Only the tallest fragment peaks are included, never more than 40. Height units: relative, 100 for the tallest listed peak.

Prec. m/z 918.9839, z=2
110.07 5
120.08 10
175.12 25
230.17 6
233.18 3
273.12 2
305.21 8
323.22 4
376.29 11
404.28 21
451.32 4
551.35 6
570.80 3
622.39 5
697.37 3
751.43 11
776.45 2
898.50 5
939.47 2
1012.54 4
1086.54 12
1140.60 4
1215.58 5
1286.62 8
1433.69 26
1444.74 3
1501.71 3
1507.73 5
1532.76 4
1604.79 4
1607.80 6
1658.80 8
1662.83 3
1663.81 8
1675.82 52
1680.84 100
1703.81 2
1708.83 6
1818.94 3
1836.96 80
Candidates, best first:
1. [TMTpro]-VFAEFNQFFLDR | firm
Mods: a TMTpro tag on the N-terminus
Calculated mass: 1835.9531 Da
Error: +0.1 ppm
Share of listed intensity explained: 51%
Bonds covered: 8 of 11
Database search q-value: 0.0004
From protein: Rho guanine nucleotide exchange factor 12 (ARHGEF12, A0A9F2MX39)
Position in protein: 418-429
Order taken from the database: F8-D11
Assigned peaks:
110.07 5 none
120.08 10 imm(F)
175.12 25 y1
230.17 6 none
233.18 3 none
273.12 2 y2-NH3
305.21 8 intact tag
323.22 4 none
376.29 11 a1
404.28 21 b1
451.32 4 none
551.35 6 b2
570.80 3 none
622.39 5 b3
697.37 3 y5
751.43 11 b4
776.45 2 none
898.50 5 b5
939.47 2 y7
1012.54 4 b6
1086.54 12 y8
1140.60 4 b7
1215.58 5 y9
1286.62 8 y10
1433.69 26 y11
1444.74 3 none
1501.71 3 none
1507.73 5 none
1532.76 4 none
1604.79 4 none
1607.80 6 none
1658.80 8 none
1662.83 3 none
1663.81 8 none
1675.82 52 none
1680.84 100 none
1703.81 2 none
1708.83 6 none
1818.94 3 none
1836.96 80 prec

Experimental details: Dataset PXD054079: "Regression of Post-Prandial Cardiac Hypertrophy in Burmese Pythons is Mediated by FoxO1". The sample was sourced from Python bivittatus. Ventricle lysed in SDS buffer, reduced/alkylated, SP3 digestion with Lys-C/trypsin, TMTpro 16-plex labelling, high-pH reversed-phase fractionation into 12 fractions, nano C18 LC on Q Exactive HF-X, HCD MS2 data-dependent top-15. Sample details: material: heart ventricle tissue; mixed: pooled feeding timepoints (TMT multiplex). Proteins were cut into peptides with trypsin. What were the spectra measured on? Q Exactive HF-X. Note that fragments of known charge are reported as if singly charged.